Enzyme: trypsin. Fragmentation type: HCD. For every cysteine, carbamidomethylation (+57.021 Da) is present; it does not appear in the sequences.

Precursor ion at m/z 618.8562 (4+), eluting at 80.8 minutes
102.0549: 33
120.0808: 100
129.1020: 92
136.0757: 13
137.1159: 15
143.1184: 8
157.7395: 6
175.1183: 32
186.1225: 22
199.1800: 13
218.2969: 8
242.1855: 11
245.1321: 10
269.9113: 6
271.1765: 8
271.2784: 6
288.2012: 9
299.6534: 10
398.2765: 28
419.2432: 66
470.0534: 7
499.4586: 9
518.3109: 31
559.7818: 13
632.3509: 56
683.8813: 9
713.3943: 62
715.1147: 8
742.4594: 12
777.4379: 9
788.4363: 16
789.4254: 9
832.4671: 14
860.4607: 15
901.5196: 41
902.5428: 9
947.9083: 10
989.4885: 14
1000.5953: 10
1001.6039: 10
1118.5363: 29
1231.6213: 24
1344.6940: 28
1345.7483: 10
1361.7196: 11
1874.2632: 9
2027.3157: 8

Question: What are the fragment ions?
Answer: {"y1 +R": 175.1183, "y2 +L": 288.2012, "y3 +M": 419.2432, "y4 +V": 518.3109, "y5 +N": 632.3509, "y7 +GV": 788.4363, "y8 +L": 901.5196, "y9 +V": 1000.5953, "y13++": 742.4594, "b6": 713.3943, "b7 +F": 860.4607, "b8 +E": 989.4885, "b9 +E": 1118.5363, "b9++": 559.7818, "b10 +L": 1231.6213, "b11 +L": 1344.6940, "y2-NH3": 271.1765, "b13-H2O++": 777.4379, "a2": 199.1800, "a7": 832.4671, "internal LK": 242.1855, "internal ML": 245.1321, "internal KVLG": 398.2765, "immonium E": 102.0549, "immonium F": 120.0808, "y9 M+1": 1001.6039}

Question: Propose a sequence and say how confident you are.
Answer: {"IIRSENFEELLKVLGVNVMLR": 0.99}

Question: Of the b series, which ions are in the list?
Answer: b6, b7, b8, b9, b10 and b11.

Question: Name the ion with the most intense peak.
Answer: Assignment for m/z 120.0808: immonium F, i.e. the immonium ion of phenylalanine.